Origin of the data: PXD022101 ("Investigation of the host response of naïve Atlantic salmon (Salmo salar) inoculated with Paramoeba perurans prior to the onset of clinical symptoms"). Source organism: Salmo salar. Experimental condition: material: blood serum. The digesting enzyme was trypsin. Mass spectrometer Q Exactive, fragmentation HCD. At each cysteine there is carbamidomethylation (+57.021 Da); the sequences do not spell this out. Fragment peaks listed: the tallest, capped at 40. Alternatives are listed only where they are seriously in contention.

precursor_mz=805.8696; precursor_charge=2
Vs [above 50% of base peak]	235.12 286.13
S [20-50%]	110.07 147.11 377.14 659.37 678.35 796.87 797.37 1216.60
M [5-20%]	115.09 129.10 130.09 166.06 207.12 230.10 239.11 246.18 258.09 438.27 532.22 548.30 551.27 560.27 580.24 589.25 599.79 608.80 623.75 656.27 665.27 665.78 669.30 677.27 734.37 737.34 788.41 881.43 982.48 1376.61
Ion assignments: y1+ +K at 147.11 | y2+ +V at 246.18 | y5+ +NST at 548.30 | y7+ +AD at 734.37 | y8+ +F at 881.43 | y9+ +T at 982.48 | y10++ +H at 560.27 | y11+ +P at 1216.60 | y11++ at 608.80 | y12+ +C at 1376.61 | y13++ +P at 737.34 | b2+ +HP at 235.12 | b9++ at 532.22 | b10++ +N at 589.25 | y1-H2O+ at 129.10 | y1-NH3+ at 130.09 | y10-H2O++ at 551.27 | y11-H2O++ at 599.79 | b3-H2O+ at 377.14 | b10-H2O++ at 580.24 | b11-H2O++ at 623.75 | a2+ at 207.12 | precursor-H2O++ at 796.87 | PC-CO internal at 230.10 | HT internal at 239.11 | PC internal at 258.09 | PHTFAD internal at 669.30 | H immonium at 110.07 | precursor-H2O++ M+1 at 797.37
Likeliest peptide: HPCPHTFADNSTVK (confidence 99%)
Modifications: only the fixed ones | Molecular formula: C69H103N21O22S | Calculated monoisotopic mass: 1609.7307 Da | Precursor error: -3.8 ppm | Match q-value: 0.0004 | From protein: Lectin (LOC106597314, A0A1S3QVR5) | Protein positions: 17-30 | Measured neutral mass: 1609.725 Da | Peptide ends: one end was not made by the enzyme